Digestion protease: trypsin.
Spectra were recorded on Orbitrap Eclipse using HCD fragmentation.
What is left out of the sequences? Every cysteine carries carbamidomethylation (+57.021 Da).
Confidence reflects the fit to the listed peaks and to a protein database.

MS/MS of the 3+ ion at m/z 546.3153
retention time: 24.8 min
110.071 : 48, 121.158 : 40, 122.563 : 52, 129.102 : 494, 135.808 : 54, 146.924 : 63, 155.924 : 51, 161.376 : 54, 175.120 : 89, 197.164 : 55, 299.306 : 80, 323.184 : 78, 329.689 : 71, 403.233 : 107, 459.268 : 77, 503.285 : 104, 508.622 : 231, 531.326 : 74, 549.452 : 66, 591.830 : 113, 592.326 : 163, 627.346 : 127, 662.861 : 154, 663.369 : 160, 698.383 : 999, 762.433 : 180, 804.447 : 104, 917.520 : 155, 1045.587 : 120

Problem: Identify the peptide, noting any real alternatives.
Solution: IKAAAHQLCLKIDR - near certain, 99%

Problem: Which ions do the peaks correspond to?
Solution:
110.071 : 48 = H immonium, 121.158 : 40 = unassigned, 122.563 : 52 = unassigned, 129.102 : 494 = unassigned, 135.808 : 54 = unassigned, 146.924 : 63 = unassigned, 155.924 : 51 = unassigned, 161.376 : 54 = unassigned, 175.120 : 89 = y1, 197.164 : 55 = unassigned, 299.306 : 80 = unassigned, 323.184 : 78 = unassigned, 329.689 : 71 = unassigned, 403.233 : 107 = y3, 459.268 : 77 = y7++, 503.285 : 104 = unassigned, 508.622 : 231 = y13+++, 531.326 : 74 = y4, 549.452 : 66 = unassigned, 591.830 : 113 = y9++, 592.326 : 163 = y9++ isotope, 627.346 : 127 = y10++, 662.861 : 154 = y11++, 663.369 : 160 = unassigned, 698.383 : 999 = y12++, 762.433 : 180 = y13++, 804.447 : 104 = y6, 917.520 : 155 = y7, 1045.587 : 120 = y8